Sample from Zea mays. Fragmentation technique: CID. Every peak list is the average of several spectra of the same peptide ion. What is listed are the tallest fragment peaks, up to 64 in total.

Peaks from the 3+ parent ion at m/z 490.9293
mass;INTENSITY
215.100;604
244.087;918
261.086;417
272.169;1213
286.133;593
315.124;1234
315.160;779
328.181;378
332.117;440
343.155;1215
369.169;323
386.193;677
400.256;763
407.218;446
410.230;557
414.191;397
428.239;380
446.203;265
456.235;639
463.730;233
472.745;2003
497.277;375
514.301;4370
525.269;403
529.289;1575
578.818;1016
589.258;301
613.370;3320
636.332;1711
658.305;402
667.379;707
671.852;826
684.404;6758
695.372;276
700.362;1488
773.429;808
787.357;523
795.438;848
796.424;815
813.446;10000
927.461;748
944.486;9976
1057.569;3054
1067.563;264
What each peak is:
272.169: y2+ +PR
400.256: y3+ +K
514.301: y4+ +N
613.370: y5+ +V
684.404: y6+ +A
813.446: y7+ +E
944.486: y8+ +M
472.745: y8++
1057.569: y9+ +I
529.289: y9++
578.818: y10++ +V
636.332: y11++ +D
671.852: y12++ +A
700.362: y13++ +G
315.124: b4+
414.191: b5+ +V
658.305: b7+ +IM
787.357: b8+ +E
497.277: y4-NH3+
667.379: y6-NH3+
795.438: y7-H2O+
796.424: y7-NH3+
927.461: y8-NH3+
386.193: a5+
215.100: internal-DV
244.087: internal-GAD
261.086: internal-ME
286.133: internal-ADV
328.181: internal-DVI
332.117: internal-MEA
343.155: internal-GADV
Sequence: AGADVIMEAVNKPR
P(correct): 99%
Formula: C62H107N19O20S
Share of listed intensity explained: 91%
Residues whose order the peaks leave open: P13-R14